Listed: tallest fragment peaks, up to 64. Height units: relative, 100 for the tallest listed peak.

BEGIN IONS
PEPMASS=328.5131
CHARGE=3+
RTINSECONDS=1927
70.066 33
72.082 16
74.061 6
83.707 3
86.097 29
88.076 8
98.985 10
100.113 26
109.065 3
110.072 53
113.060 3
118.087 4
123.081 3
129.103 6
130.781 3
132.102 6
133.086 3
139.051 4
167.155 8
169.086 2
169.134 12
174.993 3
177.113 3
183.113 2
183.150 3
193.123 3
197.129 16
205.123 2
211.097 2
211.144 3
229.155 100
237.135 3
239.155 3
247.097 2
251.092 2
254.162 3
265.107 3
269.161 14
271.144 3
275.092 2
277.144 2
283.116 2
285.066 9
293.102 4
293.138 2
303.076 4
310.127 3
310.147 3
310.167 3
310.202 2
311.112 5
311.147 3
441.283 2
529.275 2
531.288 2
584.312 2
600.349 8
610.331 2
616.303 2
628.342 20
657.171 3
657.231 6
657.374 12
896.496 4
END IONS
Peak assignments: y(1) +I = 132.102, y(2) +H = 269.161, y(8) = 896.496, b(6) = 616.303, int(PRSST) = 529.275, int(PRSSTV) = 628.342, immonium P = 70.066, immonium V = 72.082, immonium T = 74.061, immonium L/I = 86.097, immonium H = 110.072
Plausible peptides: {"SPRSSTVHI": "fairly confident"}
PTMs: none; Elemental formula: C41H70N14O14; Calculated monoisotopic mass: 982.5196 Da; Precursor error: -2.2 ppm; Explained intensity: 36%; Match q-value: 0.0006; Taxon: Homo sapiens; Precursor neutral mass: 982.517 Da

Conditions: The sample was taken from Homo sapiens. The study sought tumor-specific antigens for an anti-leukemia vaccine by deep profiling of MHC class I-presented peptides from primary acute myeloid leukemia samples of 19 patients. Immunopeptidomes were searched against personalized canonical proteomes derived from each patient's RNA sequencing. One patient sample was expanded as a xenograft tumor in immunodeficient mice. Recorded for this sample: material: leukemic blasts; clinical group: acute myeloid leukemia; extract: MHC class I peptides. There was no protease digestion in this experiment. Run on Q Exactive HF.